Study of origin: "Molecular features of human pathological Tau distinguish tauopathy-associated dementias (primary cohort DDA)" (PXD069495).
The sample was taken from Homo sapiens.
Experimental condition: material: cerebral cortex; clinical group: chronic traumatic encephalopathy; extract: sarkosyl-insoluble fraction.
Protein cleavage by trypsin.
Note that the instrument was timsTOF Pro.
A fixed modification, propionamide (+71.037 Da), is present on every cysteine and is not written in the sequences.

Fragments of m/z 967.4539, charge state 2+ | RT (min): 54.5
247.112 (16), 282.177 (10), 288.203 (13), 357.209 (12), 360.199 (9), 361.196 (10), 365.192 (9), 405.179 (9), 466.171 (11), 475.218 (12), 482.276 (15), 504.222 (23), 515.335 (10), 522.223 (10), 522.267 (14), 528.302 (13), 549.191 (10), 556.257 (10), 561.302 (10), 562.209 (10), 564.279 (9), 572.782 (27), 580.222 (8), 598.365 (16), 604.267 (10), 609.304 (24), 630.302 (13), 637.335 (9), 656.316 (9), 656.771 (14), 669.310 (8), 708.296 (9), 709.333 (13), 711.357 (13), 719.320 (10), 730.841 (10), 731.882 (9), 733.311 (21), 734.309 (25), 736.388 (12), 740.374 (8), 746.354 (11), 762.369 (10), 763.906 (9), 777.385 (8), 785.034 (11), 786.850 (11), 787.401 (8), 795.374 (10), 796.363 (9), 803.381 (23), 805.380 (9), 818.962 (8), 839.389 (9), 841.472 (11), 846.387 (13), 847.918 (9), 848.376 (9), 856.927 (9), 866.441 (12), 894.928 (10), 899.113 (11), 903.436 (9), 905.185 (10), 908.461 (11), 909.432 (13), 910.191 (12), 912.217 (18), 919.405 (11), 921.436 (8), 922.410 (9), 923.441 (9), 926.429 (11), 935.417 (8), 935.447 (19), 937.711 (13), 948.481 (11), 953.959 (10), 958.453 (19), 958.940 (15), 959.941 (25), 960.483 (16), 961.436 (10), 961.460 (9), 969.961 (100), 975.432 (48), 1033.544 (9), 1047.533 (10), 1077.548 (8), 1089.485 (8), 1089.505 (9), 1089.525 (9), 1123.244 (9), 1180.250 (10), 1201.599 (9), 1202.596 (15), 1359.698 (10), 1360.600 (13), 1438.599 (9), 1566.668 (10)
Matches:
1. M[+15.9949]VIDEELLGDGHSYSPR | 0.99
Precursor error: +2.3 ppm | Share of listed intensity explained: 19% | Backbone bonds with an ion: 11 of 16 | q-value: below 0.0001 | Protein match: Proteasome subunit beta type-4 (PSMB4, P28070) | Species: Homo sapiens | Neutral mass: 1932.893 Da | Peptide ends: one end was not made by the enzyme | Order taken from the database: M1-V2, G9-D10, Y14-R17
Peak identities: b2 at 247.11 | b3 at 360.20 | b4 at 475.22 | y4 at 522.27 | b5 at 604.27 | y5 at 609.30 | b6-CH4SO at 669.31 | b6 at 733.31 | y6 at 746.35 | y7 at 803.38 | b7 at 846.39 | precursor-H2O++ at 958.45 | precursor-NH3++ at 958.94 | y9 at 975.43 | y11 at 1201.60